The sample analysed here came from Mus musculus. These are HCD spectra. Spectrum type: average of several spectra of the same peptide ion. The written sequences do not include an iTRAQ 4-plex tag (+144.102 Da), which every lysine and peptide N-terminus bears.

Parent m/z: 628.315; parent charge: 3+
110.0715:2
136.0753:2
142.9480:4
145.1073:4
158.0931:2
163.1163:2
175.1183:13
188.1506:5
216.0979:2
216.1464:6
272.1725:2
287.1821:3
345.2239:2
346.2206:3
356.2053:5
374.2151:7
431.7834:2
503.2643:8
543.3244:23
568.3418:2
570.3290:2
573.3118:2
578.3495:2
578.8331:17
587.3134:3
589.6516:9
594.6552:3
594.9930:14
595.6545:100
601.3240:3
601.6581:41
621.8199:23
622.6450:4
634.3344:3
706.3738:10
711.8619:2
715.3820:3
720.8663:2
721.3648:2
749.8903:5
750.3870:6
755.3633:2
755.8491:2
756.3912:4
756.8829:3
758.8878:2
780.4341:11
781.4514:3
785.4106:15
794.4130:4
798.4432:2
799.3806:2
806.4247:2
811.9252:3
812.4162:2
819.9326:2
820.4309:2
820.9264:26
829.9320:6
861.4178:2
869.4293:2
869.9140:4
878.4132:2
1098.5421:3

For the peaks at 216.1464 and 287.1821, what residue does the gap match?
That is a gap of 71.0357, so it matches alanine (A) (residue mass 71.0371).

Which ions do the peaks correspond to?
595.6545 = prec-H3PO4^3+; 543.3244 = y5; 621.8199 = b11-H3PO4^2+; 785.4106 = y15-H3PO4^2+; 175.1183 = y1; 780.4341 = y8-H3PO4; 706.3738 = y13-H3PO4^2+; 503.2643 = b8^2+; 374.2151 = b3; 216.1464 = b1; 750.3870 = y14-H3PO4^2+ 13C; 188.1506 = a1; 356.2053 = b3-H2O; 749.8903 = y14-H3PO4^2+; 145.1073 = whole tag; 756.3912 = b14-H3PO4^2+; 634.3344 = b5; 287.1821 = b2; 756.8829 = b14-H3PO4^2+ 13C; 587.3134 = b10^2+; 346.2206 = a3; 755.3633 = y13^2+; 345.2239 = y3; 721.3648 = b6; 136.0753 = imm(Y); 878.4132 = y8; 216.0979 = SQ internal; 158.0931 = y1-NH3; 720.8663 = b13-H3PO4^2+

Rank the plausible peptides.
AASPYSQRPAS[Phospho]PTAVR
Chance of being right: 99%
Alternative assignments: nothing close

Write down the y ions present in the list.
y1, y3, y5, y8 and y13.

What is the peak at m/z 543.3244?
Assignment for m/z 543.3244: y5, i.e. the last 5 residues (PTAVR), charge 1+.

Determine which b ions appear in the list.
b1, b2, b3, b5, b6, b8 and b10.

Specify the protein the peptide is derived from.
Plakophilin-4 (Pkp4, Q68FH0), residues 270 to 285.